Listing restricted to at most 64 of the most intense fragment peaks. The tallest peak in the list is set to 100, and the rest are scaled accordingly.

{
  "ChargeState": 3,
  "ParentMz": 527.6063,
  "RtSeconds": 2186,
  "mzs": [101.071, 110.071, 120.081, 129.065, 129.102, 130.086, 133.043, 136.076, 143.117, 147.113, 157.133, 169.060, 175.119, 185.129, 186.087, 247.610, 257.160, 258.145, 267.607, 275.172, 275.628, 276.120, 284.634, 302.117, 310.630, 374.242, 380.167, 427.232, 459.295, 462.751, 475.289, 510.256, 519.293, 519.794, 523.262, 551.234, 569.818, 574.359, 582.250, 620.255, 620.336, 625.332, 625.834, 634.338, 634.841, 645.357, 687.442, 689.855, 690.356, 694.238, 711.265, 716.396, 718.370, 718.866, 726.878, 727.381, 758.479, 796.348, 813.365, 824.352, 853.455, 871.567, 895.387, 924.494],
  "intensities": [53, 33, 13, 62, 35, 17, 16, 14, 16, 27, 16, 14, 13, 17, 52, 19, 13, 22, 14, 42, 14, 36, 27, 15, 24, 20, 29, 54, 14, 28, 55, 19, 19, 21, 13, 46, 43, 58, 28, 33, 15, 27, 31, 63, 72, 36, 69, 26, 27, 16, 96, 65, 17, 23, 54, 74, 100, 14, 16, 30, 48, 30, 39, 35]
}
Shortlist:
- GAGQETLAHAGELAGAK | very high
PTMs: none; Molecular formula: C66H109N21O24; Theoretical neutral mass: 1579.7954 Da; Precursor mass error: +1.0 ppm; Share of listed intensity explained: 55%; Protein match: Transmembrane protein (TGME49_251770, S8EPD3); Location: 1219-1235; Species: Toxoplasma gondii; Precursor neutral mass: 1579.797 Da; Stretches of unproven order: G1-A2, G11-E12, L13-A14, G15-A16
Labelled peaks: 147.113 (y1), 275.172 (y3), 459.295 (y5), 645.357 (y7), 716.396 (y8), 853.455 (y9), 427.232 (y9^2+), 924.494 (y10), 462.751 (y10^2+), 519.293 (y11^2+), 569.818 (y12^2+), 634.338 (y13^2+), 726.878 (y15^2+), 129.065 (b2), 186.087 (b3), 129.102 (y1-H2O), 130.086 (y1-NH3), 257.160 (y3-H2O), 258.145 (y3-NH3), 625.332 (y13-H2O^2+), 689.855 (y14-NH3^2+), 718.370 (y15-NH3^2+), 101.071 (a2), 157.133 (int. LA-CO), 185.129 (int. LA), 110.071 (immonium H), 519.794 (y11^2+ isotope), 625.834 (y13-H2O^2+ isotope), 634.841 (y13^2+ isotope), 690.356 (y14-NH3^2+ isotope), 718.866 (y15-NH3^2+ isotope), 727.381 (y15^2+ isotope)
Probably mixed in: HGANNGC[+57.0215]IALVTVQK, 3+, precursor 527.94. Ions: 374.242 (y3), 380.167 (b4), 475.289 (y4), 551.234 (b6), 574.359 (y5), 687.442 (y6), 711.265 (b7), 758.479 (y7), 824.352 (b8), 871.567 (y8), 895.387 (b9)

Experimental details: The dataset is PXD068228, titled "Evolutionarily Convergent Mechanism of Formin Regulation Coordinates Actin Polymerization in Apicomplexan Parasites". The sample was taken from Toxoplasma gondii ME49. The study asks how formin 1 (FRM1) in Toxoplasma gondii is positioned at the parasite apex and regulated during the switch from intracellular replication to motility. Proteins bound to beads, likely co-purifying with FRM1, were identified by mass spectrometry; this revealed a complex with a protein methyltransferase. Sample details: strain: ME49; extract: in-gel tryptic digest. Protease: trypsin. The measurements were made on Orbitrap Eclipse.